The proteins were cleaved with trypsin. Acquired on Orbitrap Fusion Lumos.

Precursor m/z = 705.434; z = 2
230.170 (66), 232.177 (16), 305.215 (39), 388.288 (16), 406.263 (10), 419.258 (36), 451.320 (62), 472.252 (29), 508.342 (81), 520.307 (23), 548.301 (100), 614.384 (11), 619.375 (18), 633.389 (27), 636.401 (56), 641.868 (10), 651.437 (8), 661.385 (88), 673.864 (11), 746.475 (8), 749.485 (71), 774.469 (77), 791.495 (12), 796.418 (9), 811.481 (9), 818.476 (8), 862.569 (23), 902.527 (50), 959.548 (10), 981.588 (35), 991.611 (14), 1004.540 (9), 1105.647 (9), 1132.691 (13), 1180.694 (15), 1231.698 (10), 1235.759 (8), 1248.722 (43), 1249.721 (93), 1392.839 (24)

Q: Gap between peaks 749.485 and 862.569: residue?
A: Gap 113.084: leucine or isoleucine (L/I), residue mass 113.084.

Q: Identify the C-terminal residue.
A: Residue: lysine (K).

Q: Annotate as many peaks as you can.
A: 305.215 is intact tag, 419.258 is b1, 451.320 is y1, 508.342 is y2, 520.307 is a2, 548.301 is b2, 619.375 is y3-NH3, 633.389 is a3, 636.401 is y3, 661.385 is b3, 746.475 is a4, 749.485 is y4, 774.469 is b4, 862.569 is y5, 902.527 is b5, 959.548 is b6, 991.611 is y6

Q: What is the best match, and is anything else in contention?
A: [TMTpro]-NEILQGK[TMTpro] - 99%

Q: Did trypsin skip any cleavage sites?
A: None present.